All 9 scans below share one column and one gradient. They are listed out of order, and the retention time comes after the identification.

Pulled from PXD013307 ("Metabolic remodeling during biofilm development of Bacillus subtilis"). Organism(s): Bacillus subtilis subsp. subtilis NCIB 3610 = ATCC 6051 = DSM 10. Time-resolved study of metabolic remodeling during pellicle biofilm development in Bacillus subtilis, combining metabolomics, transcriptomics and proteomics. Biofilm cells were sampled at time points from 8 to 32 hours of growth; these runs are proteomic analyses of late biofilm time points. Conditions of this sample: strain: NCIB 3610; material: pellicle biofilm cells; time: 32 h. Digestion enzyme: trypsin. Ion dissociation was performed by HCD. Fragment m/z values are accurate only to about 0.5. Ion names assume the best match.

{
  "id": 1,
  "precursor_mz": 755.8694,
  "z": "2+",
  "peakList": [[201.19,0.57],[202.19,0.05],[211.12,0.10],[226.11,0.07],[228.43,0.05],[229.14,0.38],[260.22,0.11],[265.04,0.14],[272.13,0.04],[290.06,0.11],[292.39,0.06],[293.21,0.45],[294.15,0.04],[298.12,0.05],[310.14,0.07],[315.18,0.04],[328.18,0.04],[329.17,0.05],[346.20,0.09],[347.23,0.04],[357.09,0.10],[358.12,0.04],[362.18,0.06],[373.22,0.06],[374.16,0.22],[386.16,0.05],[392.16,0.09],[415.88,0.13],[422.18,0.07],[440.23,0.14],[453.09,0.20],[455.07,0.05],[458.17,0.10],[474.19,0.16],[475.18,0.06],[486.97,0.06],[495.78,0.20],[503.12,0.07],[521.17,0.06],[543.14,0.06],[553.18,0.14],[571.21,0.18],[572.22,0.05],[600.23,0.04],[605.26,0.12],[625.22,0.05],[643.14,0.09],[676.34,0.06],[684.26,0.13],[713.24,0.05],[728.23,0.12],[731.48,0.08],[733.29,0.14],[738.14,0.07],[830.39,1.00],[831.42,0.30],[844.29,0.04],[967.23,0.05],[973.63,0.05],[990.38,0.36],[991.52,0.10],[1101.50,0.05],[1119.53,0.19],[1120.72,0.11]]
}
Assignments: a(2) 201.19, b(2)-18 211.12, b(2) 229.14, y(2) 260.22, y(3) 373.22, b(3)-18 374.16, b(3) 392.16, y(8)^2+ 415.88, y(4) 474.19, y(4) isotope 475.18, y(9)^2+ 495.78, b(4)-18 503.12, b(4) 521.17, y(5) 605.26, y(6) 676.34, y(7) 733.29, y(8) 830.39, y(8) isotope 831.42, y(9) 990.38, y(9) isotope 991.52, y(10)-18 1101.50, y(10) 1119.53, y(10) isotope 1120.72
Match: EVYEC(cam)PGAMTLIK, 99%
RT (min): 41.7

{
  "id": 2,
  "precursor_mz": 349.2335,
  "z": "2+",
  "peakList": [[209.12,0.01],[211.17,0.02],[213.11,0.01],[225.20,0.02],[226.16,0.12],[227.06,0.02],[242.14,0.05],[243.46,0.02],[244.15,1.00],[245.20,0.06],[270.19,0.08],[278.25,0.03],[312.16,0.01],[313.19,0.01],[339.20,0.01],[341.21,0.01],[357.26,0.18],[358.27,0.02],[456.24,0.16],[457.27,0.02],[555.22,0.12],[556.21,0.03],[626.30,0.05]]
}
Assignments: y(2)-18 226.16, b(3) 242.14, y(2) 244.15, y(5)^2+ 278.25, b(4) 341.21, y(3) 357.26, y(3) isotope 358.27, y(4) 456.24, y(4) isotope 457.27, y(5) 555.22, y(5) isotope 556.21, y(6) 626.30
Match: AAVVIPK, 99%
RT (min): 27.0

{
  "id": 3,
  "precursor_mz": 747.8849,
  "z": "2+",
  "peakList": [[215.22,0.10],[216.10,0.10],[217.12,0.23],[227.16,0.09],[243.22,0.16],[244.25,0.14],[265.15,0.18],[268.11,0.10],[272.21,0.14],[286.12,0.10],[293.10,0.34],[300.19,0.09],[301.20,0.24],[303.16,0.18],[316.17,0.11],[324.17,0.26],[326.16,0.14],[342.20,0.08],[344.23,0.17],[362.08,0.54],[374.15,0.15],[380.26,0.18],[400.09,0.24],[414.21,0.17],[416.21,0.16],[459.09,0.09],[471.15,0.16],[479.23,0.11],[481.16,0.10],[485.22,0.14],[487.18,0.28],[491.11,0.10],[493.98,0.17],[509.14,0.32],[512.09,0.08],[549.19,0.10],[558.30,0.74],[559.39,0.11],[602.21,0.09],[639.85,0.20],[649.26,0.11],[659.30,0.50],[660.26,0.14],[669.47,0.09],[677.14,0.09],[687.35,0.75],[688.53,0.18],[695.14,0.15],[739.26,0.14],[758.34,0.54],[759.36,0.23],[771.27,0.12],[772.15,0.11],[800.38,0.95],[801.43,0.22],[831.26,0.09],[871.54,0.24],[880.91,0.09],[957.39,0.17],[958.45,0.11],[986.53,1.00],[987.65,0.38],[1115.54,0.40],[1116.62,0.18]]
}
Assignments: b(2) 217.12, y(2)-17 286.12, y(2) 303.16, y(6)^2+ 344.23, b(3)-18 362.08, y(3) 416.21, a(4) 481.16, y(4) 487.18, b(4)-18 491.11, y(8)^2+ 493.98, b(4) 509.14, y(5) 558.30, y(5) isotope 559.39, y(10)^2+ 639.85, b(5)-18 677.14, y(6) 687.35, y(6) isotope 688.53, b(5) 695.14, y(7) 800.38, y(7) isotope 801.43, y(8) 986.53, y(8) isotope 987.65, y(9) 1115.54, y(9) isotope 1116.62
Match: DTYEWLEAALKR, 99%
RT (min): 50.7

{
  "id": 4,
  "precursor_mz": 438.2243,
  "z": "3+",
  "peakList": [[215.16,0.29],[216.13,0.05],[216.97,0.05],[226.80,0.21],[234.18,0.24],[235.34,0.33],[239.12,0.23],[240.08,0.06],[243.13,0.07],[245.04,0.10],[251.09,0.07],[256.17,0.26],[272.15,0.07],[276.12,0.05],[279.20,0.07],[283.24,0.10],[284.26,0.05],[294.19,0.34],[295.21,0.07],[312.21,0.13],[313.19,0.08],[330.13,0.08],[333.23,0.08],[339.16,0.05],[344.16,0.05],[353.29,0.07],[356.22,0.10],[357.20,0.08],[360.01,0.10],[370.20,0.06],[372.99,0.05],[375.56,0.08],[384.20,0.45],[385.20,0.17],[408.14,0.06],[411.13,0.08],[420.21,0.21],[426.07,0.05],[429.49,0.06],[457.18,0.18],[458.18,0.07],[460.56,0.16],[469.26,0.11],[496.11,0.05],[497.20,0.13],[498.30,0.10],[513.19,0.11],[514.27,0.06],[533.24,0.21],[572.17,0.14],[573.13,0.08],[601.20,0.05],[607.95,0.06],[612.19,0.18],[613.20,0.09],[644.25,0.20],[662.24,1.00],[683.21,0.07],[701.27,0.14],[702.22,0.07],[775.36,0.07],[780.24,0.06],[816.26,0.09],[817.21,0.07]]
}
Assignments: b(2)-17 239.12, b(2) 256.17, y(2)-18 276.12, y(2) 294.19, a(3) 356.22, b(3) 384.20, y(3) 457.18, y(3) isotope 458.18, a(4) 469.26, b(4) 497.20, y(4) 572.17, b(5) 612.19, b(5) isotope 613.20, y(5)-18 683.21, y(5) 701.27, y(5) isotope 702.22, y(6) 816.26
Match: VRQLDEDYFK, 99%
RT (min): 29.6

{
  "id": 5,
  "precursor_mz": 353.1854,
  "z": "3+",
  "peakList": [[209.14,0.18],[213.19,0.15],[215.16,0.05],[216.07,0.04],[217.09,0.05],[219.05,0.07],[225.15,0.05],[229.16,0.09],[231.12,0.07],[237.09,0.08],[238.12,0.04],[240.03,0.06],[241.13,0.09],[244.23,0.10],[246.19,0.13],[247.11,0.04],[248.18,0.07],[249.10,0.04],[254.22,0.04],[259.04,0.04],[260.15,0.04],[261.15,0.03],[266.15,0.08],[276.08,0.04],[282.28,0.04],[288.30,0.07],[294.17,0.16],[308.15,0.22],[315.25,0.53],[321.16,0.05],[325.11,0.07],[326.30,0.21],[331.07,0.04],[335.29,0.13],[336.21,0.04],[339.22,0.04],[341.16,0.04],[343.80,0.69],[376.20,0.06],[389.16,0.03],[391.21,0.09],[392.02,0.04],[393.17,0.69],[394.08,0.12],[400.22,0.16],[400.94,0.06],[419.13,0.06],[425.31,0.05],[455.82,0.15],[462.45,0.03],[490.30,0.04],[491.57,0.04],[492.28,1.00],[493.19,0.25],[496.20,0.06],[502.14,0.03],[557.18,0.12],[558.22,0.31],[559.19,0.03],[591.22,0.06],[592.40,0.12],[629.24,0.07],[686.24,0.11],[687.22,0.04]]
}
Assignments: y(2)-17 229.16, a(2) 231.12, b(2)-18 241.13, y(2) 246.19, b(2) 259.04, y(5)^2+ 315.25, y(6)^2+ 343.80, y(3) 393.17, y(3) isotope 394.08, y(7)^2+ 400.22, y(4) 492.28, y(4) isotope 493.19, y(5) 629.24, y(6) 686.24, y(6) isotope 687.22
Match: EELGHVFAR, 99%
RT (min): 28.0

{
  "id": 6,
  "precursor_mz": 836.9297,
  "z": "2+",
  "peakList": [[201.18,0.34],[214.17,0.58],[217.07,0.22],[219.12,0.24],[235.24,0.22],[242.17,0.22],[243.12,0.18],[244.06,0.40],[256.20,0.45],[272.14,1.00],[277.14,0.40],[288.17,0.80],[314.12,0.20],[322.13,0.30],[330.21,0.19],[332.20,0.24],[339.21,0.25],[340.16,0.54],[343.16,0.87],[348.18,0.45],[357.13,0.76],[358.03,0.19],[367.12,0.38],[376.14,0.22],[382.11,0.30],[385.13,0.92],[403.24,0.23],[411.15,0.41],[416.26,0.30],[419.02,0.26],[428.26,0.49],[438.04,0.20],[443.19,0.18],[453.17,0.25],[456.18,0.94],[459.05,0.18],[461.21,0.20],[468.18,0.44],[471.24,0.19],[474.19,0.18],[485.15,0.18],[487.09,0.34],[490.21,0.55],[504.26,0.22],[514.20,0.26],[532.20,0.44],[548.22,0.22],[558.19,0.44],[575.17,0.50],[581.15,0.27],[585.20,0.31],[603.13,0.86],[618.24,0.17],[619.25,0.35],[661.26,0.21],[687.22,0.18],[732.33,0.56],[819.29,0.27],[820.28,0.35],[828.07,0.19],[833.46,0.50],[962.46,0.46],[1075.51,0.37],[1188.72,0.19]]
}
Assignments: a(2) 214.17, b(2) 242.17, b(3)-18 339.21, b(3)-17 340.16, b(3) 357.13, b(3) isotope 358.03, y(3) 376.14, b(4)-17 468.18, b(4) 485.15, y(4) 504.26, b(5)-17 581.15, y(5) 618.24, precursor-18^2+ 828.07, y(7) 833.46, y(8) 962.46, y(9) 1075.51, y(10) 1188.72
Match: QIDQLLESQNQTQK, 99%
RT (min): 32.3

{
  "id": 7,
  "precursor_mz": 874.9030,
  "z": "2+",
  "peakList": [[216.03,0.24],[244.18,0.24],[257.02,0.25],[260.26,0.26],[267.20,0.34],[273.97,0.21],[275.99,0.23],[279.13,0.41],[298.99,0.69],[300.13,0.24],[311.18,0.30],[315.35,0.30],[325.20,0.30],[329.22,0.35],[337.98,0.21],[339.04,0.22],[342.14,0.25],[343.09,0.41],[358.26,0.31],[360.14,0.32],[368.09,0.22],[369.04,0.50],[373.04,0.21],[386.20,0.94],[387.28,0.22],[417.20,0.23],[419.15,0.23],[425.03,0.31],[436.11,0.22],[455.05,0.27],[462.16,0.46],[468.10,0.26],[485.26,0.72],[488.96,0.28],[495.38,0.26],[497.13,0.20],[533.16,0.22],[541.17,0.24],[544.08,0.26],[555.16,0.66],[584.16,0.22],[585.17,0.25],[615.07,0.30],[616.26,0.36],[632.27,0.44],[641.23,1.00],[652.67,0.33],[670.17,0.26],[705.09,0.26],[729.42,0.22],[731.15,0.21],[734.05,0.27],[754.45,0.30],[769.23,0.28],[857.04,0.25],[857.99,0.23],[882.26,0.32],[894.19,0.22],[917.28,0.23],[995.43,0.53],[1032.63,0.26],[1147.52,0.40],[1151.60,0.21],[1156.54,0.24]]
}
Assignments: a(2) 298.99, y(3)-18 311.18, y(3) 329.22, y(4)-18 368.09, y(4) 386.20, y(4) isotope 387.28, b(3) 455.05, y(5) 485.26, b(4)-17 585.17, y(7) 641.23, y(8) 754.45, b(7) 995.43, y(10) 1032.63, y(11) 1147.52
Match: YYQM(ox)DDYLGVVGPGR, 99%
RT (min): 39.8

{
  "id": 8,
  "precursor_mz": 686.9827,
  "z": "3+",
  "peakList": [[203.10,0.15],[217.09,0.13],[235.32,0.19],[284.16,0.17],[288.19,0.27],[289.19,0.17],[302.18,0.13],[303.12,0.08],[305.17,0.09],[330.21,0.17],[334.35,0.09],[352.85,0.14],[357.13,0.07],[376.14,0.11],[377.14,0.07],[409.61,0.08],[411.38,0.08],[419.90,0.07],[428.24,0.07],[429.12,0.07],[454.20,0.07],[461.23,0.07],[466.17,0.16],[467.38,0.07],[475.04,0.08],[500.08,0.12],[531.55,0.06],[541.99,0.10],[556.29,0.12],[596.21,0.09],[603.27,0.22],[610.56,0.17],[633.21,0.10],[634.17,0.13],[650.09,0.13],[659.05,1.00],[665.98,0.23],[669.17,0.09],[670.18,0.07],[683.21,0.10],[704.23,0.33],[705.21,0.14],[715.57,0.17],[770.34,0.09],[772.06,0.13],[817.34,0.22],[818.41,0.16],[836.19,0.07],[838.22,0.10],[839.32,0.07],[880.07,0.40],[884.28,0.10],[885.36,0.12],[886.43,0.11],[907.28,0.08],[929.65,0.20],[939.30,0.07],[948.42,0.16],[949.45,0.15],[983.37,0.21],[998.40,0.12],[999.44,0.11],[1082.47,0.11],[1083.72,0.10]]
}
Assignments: y(4)^2+ 302.18, y(2) 303.12, y(5)^2+ 352.85, b(7)^2+ 419.90, y(3) 466.17, b(9)^2+ 556.29, y(4) 603.27, b(5) 634.17, y(5) 704.23, y(5) isotope 705.21, y(12)^2+ 770.34, y(6) 817.34, b(7) 838.22, b(7) isotope 839.32, y(7) 948.42, b(8) 998.40
Match: M(ox)RSENFGC(cam)LMITHYQR, 99%
RT (min): 35.3

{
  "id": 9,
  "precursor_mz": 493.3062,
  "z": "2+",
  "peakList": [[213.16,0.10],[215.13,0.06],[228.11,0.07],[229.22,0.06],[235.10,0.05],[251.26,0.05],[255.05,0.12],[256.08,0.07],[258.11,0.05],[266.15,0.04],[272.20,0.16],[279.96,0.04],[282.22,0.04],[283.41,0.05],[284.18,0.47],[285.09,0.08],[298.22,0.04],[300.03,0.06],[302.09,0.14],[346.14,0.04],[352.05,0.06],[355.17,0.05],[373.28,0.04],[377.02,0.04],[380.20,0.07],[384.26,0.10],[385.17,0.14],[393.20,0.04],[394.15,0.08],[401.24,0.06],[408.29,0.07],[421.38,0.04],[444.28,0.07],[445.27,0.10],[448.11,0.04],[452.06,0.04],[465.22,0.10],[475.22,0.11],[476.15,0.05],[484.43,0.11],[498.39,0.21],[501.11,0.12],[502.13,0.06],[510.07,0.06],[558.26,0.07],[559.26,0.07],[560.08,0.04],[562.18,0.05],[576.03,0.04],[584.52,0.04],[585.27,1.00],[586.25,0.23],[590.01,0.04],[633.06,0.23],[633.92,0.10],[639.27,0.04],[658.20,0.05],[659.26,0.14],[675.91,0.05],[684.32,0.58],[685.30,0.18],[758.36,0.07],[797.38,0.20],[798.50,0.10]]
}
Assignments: y(2)-17 255.05, y(2) 272.20, b(3)-18 or y(5)-18^2+ 284.18, b(3) 302.09, y(3) 385.17, b(4) 401.24, precursor-18^2+ 484.43, y(4) 498.39, y(5) 585.27, y(5) isotope 586.25, y(6) 684.32, y(6) isotope 685.30, y(7) 797.38, y(7) isotope 798.50
Match: STLVSLIPR, 99%
RT (min): 45.9